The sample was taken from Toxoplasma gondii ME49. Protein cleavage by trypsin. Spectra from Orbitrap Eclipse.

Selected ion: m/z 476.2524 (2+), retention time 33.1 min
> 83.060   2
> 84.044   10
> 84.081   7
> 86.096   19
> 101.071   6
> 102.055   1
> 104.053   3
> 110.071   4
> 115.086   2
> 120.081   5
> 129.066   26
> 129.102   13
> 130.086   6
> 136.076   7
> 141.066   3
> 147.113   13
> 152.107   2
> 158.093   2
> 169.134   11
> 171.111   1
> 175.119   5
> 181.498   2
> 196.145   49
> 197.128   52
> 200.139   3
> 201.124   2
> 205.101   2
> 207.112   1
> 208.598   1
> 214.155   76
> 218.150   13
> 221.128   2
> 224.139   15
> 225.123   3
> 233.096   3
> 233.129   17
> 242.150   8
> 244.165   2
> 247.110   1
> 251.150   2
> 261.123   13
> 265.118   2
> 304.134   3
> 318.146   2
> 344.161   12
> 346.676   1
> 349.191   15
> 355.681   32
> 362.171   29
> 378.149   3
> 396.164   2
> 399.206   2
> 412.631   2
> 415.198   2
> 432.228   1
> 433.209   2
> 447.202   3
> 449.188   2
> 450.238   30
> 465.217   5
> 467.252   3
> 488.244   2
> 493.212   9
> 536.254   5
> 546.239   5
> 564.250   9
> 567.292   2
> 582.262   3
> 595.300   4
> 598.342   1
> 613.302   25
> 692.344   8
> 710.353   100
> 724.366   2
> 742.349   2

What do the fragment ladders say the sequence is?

Precursor m/z = 476.2524, charge = 2+, neutral mass = 950.490 Da.

Beginning at water plus a proton (19.018), read the y ions from the C-terminus:
y1 147.113: +128.095 = K
y2 218.150: +71.037 = A
y3 349.191: +131.041 = M
y4 450.238: +101.047 = T
y5 613.302: +163.064 = Y
y6 710.353: +97.051 = P
MH+ minus the last y ion: 241.14 = a gap, perhaps L/I + Q

The steps fix (241.14 Da)PYTMAK, where a mass stands for residues that they leave open.

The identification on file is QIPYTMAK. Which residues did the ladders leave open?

QI weighs 241.143, for the gap of 241.14.
Whole peptide: calculated 950.490 Da, measured 950.490.

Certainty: confident
Peaks accounted for:
710.353	y6
214.155	a2
355.681	y6^2
450.238	y4
362.171	internal PYT
613.302	y5
86.096	imm(L/I)
233.129	internal PY-CO
224.139	b2-H2O
349.191	y3
147.113	y1
218.150	y2
261.123	internal PY
129.102	y1-H2O
344.161	internal PYT-H2O
84.044	imm(Q-NH3)
564.250	internal PYTMA
493.212	internal PYTM
692.344	y6-H2O
242.150	b2
84.081	imm(K-NH3)
136.076	imm(Y)
130.086	y1-NH3
101.071	a1
200.139	y2-H2O
304.134	internal TMA
233.096	internal TM
225.123	b2-NH3
104.053	imm(M)
467.252	precursor-H2O^2
265.118	internal YT
201.124	y2-NH3
205.101	internal TM-CO
433.209	y4-NH3
346.676	y6-H2O^2
432.228	y4-H2O
247.110	internal YT-H2O